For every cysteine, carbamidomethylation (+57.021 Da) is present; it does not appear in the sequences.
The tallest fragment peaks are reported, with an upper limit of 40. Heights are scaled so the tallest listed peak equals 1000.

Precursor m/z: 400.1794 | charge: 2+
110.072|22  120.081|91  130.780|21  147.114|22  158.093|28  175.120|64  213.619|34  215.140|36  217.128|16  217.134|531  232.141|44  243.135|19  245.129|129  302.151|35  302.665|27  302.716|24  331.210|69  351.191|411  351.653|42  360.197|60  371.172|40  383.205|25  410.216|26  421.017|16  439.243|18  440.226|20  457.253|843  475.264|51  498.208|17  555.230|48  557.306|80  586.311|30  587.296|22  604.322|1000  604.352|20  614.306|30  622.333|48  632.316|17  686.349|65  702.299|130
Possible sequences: {"PFGS(+79.97)VGR": "99%"}
Precursor error: +2.1 ppm | Backbone bonds with an ion: 6 of 6 | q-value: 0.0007 | Source protein: Centrosomal protein of 170 kDa protein B (CEP170B, Q9Y4F5) | Taxon: Homo sapiens
Fragment matches:
110.072|22 [n/a]  120.081|91 [immonium F]  130.780|21 [n/a]  147.114|22 [n/a]  158.093|28 [y1-NH3]  175.120|64 [y1]  213.619|34 [n/a]  215.140|36 [n/a]  217.128|16 [n/a]  217.134|531 [a2]  232.141|44 [y2]  243.135|19 [n/a]  245.129|129 [b2]  302.151|35 [b3]  302.665|27 [y6-H3PO4^2+]  302.716|24 [n/a]  331.210|69 [y3]  351.191|411 [precursor-H3PO4^2+]  351.653|42 [y6^2+]  360.197|60 [n/a]  371.172|40 [b4-H3PO4]  383.205|25 [n/a]  410.216|26 [n/a]  421.017|16 [n/a]  439.243|18 [n/a]  440.226|20 [n/a]  457.253|843 [y5-H3PO4]  475.264|51 [n/a]  498.208|17 [y4]  555.230|48 [y5]  557.306|80 [n/a]  586.311|30 [n/a]  587.296|22 [n/a]  604.322|1000 [y6-H3PO4]  604.352|20 [n/a]  614.306|30 [n/a]  622.333|48 [n/a]  632.316|17 [n/a]  686.349|65 [n/a]  702.299|130 [y6]

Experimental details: This one is from Homo sapiens. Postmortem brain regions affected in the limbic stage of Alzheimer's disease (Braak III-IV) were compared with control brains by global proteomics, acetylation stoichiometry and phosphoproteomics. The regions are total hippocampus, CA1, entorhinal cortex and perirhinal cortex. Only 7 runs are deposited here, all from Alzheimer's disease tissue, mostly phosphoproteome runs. Sample details: material: brain tissue, perirhinal cortex; clinical group: Alzheimer's disease (Braak stage III-IV); extract: Fe(III)-IMAC phosphopeptide enrichment. Proteins were subjected to digestion with trypsin. Fragmentation: HCD; instrument: Q Exactive HF.